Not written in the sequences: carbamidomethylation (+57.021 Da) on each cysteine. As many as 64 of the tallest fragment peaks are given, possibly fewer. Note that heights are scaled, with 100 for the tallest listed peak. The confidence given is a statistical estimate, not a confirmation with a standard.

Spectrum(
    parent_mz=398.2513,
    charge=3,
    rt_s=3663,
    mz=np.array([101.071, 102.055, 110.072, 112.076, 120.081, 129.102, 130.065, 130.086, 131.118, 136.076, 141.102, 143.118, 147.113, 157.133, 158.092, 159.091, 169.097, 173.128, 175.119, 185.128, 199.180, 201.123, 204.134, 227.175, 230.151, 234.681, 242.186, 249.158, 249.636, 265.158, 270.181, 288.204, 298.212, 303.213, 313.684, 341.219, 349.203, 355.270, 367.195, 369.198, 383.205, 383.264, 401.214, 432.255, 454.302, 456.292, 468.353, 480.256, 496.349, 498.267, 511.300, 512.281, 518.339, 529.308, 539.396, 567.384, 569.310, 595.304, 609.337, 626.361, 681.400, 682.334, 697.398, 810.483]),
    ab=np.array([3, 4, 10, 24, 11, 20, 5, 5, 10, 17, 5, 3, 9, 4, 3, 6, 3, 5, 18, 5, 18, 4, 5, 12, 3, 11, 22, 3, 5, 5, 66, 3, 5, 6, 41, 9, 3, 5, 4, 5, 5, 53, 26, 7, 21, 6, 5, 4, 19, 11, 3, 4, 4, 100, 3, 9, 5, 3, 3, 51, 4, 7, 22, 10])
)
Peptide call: [Formyl]-IKIIAPPERK
Match confidence: 90%
Alternatives: none found
Calculated mass: 1191.7339 Da | Precursor mass error: -1.6 ppm | Share of listed intensity explained: 67%
Annotation: 529.308 y4 | 270.181 b2 | 383.264 b3 | 626.361 y5 | 313.684 y5(2+) | 242.186 a2 | 697.398 y6 | 129.102 y1-18 | 496.349 b4 | 199.180 int. II-28 | 227.175 int. II | 810.483 y7 | 147.113 y1 | 567.384 b5 | 432.255 y3 | 303.213 y2 | 130.086 y1-17 | 298.212 int. IIA | 185.128 int. IA | 141.102 int. AP-28 | 265.158 y4(2+) | 468.353 a4 | 383.205 int. PER | 355.270 a3 | 512.281 y4-17 | 102.055 imm(E) | 157.133 int. IA-28 | 480.256 int. PPER | 349.203 y6(2+) | 609.337 y5-17 | 169.097 int. AP | 511.300 y4-18

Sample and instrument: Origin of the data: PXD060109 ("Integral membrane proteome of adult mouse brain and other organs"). The biological material was derived from Mus musculus. Sample details: genotype: wild type; material: bladder; extract: integral membrane fraction (carbonate-extracted); time: adult. Proteolysis: trypsin.